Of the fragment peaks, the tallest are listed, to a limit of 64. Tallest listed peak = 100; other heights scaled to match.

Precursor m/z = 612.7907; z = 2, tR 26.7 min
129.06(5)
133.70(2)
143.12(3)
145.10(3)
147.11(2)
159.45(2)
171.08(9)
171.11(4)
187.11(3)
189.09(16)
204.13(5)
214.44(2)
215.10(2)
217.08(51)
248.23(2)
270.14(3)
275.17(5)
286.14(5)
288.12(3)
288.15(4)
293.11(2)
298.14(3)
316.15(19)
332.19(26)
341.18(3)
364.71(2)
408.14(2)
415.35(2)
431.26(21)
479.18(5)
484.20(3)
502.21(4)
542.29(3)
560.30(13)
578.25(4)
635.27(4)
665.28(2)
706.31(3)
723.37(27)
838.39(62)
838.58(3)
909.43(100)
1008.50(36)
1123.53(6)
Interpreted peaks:
m/z 147.11: y1
m/z 204.13: y2
m/z 275.17: y3
m/z 332.19: y4
m/z 431.26: y5
m/z 560.30: y6
m/z 723.37: y7
m/z 838.39: y8
m/z 909.43: y9
m/z 1008.50: y10
m/z 1123.53: y11
m/z 217.08: b2
m/z 316.15: b3
m/z 502.21: b5
m/z 665.28: b6
m/z 187.11: y2-NH3
m/z 542.29: y6-H2O
m/z 298.14: b3-H2O
m/z 484.20: b5-H2O
m/z 189.09: a2
m/z 288.15: a3
m/z 129.06: int(GA)
m/z 143.12: int(VA-CO)
m/z 171.11: int(VA)
m/z 286.14: int(DVA)
m/z 293.11: int(YE)
m/z 408.14: int(DYE)
m/z 479.18: int(ADYE)
Likeliest peptide: TDVADYEVGAGK
Chance of being right: 99%
Modifications: none
Formula: C52H81N13O21
Precursor mass error: -0.1 ppm
Source protein: FtsX-like permease family protein (FEAC_14960, A0A0D8FUV1)

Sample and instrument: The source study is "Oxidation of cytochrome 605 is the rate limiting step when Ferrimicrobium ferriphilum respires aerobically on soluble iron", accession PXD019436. The sample material stems from Ferrimicrobium acidiphilum DSM 19497. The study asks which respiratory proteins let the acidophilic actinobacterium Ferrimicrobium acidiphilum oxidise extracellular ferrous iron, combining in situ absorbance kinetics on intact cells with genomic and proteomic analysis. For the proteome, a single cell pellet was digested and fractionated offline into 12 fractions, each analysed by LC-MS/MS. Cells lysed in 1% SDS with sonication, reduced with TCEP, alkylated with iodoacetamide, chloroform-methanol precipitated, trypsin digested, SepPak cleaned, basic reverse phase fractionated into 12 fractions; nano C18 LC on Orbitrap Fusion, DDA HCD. Sample conditions: strain: DSM 19497; material: cells. Cleaved with trypsin. Spectra were acquired by HCD fragmentation; the instrument was Orbitrap Fusion.